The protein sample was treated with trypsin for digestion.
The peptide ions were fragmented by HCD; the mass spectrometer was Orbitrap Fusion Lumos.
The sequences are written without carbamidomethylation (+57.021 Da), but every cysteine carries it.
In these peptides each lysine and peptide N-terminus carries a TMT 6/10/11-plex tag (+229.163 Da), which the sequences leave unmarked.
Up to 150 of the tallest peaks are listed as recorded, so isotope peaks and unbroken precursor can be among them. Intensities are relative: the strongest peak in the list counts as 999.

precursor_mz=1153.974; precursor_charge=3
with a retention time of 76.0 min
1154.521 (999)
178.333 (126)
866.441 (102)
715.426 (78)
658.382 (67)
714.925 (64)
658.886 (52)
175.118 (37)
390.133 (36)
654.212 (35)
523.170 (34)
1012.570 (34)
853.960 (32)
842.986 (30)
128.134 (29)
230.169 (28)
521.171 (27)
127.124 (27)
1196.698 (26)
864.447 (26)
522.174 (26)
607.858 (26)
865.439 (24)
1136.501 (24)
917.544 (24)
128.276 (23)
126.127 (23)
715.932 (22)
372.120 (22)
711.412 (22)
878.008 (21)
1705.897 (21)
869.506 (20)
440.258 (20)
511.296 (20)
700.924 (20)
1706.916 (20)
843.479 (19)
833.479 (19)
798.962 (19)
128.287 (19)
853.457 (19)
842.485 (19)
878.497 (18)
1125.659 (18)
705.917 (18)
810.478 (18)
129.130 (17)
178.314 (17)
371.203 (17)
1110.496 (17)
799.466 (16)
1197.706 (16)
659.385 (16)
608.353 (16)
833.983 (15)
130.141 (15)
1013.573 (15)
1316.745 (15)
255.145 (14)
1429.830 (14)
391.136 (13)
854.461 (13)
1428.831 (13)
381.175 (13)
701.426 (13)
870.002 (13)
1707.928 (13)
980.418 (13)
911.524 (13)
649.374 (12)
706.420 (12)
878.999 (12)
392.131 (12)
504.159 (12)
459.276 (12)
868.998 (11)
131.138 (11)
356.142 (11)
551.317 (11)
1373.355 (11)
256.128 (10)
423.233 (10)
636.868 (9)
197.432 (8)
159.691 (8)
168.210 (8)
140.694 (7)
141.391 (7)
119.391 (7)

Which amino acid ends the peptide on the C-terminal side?
Arginine (R).

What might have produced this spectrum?
GSEGKPSLTLPASAPGPEEALTTVTVAPAPR [99%]

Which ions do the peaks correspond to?
175.12 y1+, 440.26 y4+, 511.30 y5+, 711.41 y7+, 810.48 y8+, 911.52 y9+, 1012.57 y10+, 1125.66 y11+, 1196.70 y12+, 1705.90 y17+, 853.46 y17++, 917.54 b5+, 459.28 b5++, 551.32 b7++, 607.86 b8++, 658.38 b9++, 1428.83 b10+, 714.93 b10++, 798.96 b12++, 842.49 b13++, 878.01 b14++, 255.15 y2-NH3+, 423.23 y4-NH3+, 649.37 b9-H2O++, 705.92 b10-H2O++, 833.48 b13-H2O++, 869.00 b14-H2O++, 256.13 internal PAS, 356.14 internal PEE, 381.18 internal PGPE, 230.17 cleaved tag, 126.13 reporter ion, 127.12 reporter ion, 128.13 reporter ion, 129.13 reporter ion, 130.14 reporter ion, 131.14 reporter ion, 658.89 b9++ isotope, 659.39 b9++ 2nd isotope, 706.42 b10-H2O++ isotope, 715.43 b10++ isotope, 715.93 b10++ 2nd isotope, 799.47 b12++ isotope, 833.98 b13-H2O++ isotope, 842.99 b13++ isotope, 853.96 y17++ isotope, 854.46 y17++ 2nd isotope, 869.51 b14-H2O++ isotope, 870.00 b14-H2O++ 2nd isotope, 1013.57 y10+ isotope, 1197.71 y12+ isotope, 1429.83 b10+ isotope

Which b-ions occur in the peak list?
b5, b7, b8, b9, b10, b12, b13 and b14.

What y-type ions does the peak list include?
y1, y4, y5, y7, y8, y9, y10, y11, y12 and y17.